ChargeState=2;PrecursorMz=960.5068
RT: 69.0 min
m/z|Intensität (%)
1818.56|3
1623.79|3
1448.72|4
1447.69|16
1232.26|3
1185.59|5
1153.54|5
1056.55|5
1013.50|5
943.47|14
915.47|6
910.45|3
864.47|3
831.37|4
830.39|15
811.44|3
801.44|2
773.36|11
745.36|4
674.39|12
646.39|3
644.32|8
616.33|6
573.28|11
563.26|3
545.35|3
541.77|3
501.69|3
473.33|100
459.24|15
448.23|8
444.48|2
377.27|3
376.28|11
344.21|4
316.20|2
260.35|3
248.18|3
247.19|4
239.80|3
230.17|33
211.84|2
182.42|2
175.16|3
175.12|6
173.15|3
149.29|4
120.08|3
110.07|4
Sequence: (+229.16)-NDNAEGIIEFDPK(+229.16)
Confidence: 99%
Mods: a TMT 6/10/11-plex tag on the N-terminus and a TMT 6/10/11-plex tag on K13 | Elemental formula: C79[13C]8H136N18[15N]2O28 | Theoretical neutral mass: 1919.0042 Da | Mass error: -2.7 ppm | Explained intensity: 70% | Residues whose order the peaks leave open: F10-D11
Assignments: Imm-F = 120.08 | whole tag = 230.17 | b1 = 344.21 | y1 = 376.28 | b2 = 459.24 | y2 = 473.33 | b3 = 573.28 | a4 = 616.33 | b4 = 644.32 | a5 = 745.36 | b5 = 773.36 | b6 = 830.39 | y5 = 864.47 | a7 = 915.47 | b7 = 943.47 | b8 = 1056.55 | b9 = 1185.59 | b11 = 1447.69

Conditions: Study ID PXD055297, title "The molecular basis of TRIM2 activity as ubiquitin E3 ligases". Species in the dataset: Homo sapiens and Mus musculus. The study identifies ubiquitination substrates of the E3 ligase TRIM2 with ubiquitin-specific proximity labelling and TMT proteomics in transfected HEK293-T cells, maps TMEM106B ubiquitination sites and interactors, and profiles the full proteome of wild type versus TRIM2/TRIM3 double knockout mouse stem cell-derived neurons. Sample details: method: TMT isobaric labelling, high pH reversed-phase fractionation, nanoLC-MS/MS DDA; fraction: fraction 7. Proteolysis: trypsin. The experiment used HCD for fragmentation.